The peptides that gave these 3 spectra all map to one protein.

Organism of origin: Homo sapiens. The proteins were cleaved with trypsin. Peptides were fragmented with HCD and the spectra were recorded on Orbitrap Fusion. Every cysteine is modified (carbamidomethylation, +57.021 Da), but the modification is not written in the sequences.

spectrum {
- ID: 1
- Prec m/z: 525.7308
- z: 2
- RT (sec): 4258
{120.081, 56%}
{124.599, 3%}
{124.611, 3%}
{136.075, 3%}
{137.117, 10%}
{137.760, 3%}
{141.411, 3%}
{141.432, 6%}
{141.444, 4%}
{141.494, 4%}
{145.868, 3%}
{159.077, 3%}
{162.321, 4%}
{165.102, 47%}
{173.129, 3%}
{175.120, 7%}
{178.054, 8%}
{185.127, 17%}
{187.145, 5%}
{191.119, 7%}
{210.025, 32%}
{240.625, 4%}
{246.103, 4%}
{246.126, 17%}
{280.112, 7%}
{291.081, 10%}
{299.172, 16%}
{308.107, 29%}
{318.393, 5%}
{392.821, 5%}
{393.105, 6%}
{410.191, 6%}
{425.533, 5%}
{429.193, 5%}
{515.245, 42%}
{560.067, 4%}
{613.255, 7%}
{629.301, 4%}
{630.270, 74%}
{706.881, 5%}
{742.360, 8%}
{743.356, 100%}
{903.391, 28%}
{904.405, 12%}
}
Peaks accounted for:
y1 185.13
y2 299.17
y4 515.25
y5 630.27
y6 743.36
y7 903.39
b2 308.11
a2 280.11
F immonium 120.08
Peptide call: FCIDSENR[+10.0083]
Probability correct: 99%

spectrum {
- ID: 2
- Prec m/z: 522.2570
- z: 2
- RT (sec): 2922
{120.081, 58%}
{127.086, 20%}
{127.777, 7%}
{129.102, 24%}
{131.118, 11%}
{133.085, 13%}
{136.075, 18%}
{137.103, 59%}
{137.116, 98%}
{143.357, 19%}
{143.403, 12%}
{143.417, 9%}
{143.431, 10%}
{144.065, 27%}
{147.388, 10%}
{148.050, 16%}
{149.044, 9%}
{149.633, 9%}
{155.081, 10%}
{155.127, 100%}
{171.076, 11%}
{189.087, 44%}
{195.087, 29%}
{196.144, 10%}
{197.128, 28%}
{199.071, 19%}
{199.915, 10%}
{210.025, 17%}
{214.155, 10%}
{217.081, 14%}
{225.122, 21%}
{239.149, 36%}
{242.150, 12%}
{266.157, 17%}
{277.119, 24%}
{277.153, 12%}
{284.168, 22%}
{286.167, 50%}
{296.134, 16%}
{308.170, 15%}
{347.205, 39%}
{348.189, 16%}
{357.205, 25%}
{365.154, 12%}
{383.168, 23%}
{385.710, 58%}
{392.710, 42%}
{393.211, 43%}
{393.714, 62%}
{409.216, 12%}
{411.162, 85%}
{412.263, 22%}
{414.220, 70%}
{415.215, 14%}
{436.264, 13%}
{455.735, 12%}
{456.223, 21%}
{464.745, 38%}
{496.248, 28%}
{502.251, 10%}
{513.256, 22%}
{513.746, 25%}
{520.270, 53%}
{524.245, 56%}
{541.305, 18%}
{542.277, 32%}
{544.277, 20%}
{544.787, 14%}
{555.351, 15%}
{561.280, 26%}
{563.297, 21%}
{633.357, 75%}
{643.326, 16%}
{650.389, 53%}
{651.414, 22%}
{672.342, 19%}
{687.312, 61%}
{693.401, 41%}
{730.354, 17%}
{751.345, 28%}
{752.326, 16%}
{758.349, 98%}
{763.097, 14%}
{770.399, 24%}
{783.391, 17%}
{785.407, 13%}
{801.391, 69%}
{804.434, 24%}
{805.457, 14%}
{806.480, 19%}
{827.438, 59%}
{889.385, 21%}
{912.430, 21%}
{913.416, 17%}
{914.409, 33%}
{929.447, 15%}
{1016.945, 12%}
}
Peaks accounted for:
y1 155.13
y2 286.17
y3 357.21
y4 520.27
y5 633.36
y6^2 385.71
y7 827.44
y7^2 414.22
y8^2 464.75
b2 217.08
b4 411.16
b5 524.25
b6 687.31
b7 758.35
b8 889.39
y1-18 137.12
y8-18^2 455.74
b2-18 199.07
a2 189.09
a4 383.17
a7 730.35
parent-18^2 513.26
parent-17^2 513.75
internal-TGH 296.13
internal-GHI 308.17
internal-IYA 348.19
Y immonium 136.08
Peptide call: DTGHIYAMK[+8.0142]
Probability correct: 99%

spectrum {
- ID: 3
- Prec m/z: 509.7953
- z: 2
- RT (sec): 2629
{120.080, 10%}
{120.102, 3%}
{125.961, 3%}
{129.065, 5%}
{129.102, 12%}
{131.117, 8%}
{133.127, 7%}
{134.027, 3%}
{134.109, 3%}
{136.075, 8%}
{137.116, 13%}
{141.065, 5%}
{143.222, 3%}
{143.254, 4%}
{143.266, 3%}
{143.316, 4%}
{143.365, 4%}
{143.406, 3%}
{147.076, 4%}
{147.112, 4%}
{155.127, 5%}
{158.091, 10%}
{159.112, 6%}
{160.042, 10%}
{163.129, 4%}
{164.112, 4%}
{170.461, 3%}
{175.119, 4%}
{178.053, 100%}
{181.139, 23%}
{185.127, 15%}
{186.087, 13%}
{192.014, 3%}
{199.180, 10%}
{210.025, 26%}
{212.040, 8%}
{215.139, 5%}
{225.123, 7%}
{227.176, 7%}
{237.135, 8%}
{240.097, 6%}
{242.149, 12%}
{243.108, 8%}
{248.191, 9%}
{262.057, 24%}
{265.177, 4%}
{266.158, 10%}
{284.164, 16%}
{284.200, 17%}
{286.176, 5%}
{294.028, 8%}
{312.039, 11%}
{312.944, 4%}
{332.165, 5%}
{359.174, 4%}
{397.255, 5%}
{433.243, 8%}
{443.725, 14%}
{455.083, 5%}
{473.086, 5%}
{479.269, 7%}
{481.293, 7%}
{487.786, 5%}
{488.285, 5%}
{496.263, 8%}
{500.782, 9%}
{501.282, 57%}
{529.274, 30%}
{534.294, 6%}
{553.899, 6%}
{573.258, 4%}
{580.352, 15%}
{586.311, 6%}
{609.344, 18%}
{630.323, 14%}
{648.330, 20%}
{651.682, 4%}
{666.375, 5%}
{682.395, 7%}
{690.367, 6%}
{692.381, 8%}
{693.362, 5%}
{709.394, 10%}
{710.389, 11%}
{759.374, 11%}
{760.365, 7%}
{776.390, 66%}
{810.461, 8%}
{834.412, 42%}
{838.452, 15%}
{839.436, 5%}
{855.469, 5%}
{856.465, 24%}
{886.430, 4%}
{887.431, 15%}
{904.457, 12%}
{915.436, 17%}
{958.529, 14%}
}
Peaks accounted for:
y1 181.14
y5 580.35
y6 709.39
y7 856.47
b4 496.26
b5 609.34
b6 710.39
b7 838.45
y1-18 163.13
y1-17 164.11
y7-17 839.44
b6-18 692.38
b6-17 693.36
a6 682.40
a7 810.46
parent-17^2 501.28
F immonium 120.08
Peptide call: R[+6.0201]FEGLTQR[+6.0201]
Probability correct: 99%

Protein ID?
Serine/threonine-protein kinase 38-like (STK38L, Q9Y2H1).

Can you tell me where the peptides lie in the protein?
DTGHIYAMK (111-119), FCIDSENR (361-368), RFEGLTQR (445-452).

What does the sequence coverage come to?
Covered residues: 25/464 (5%).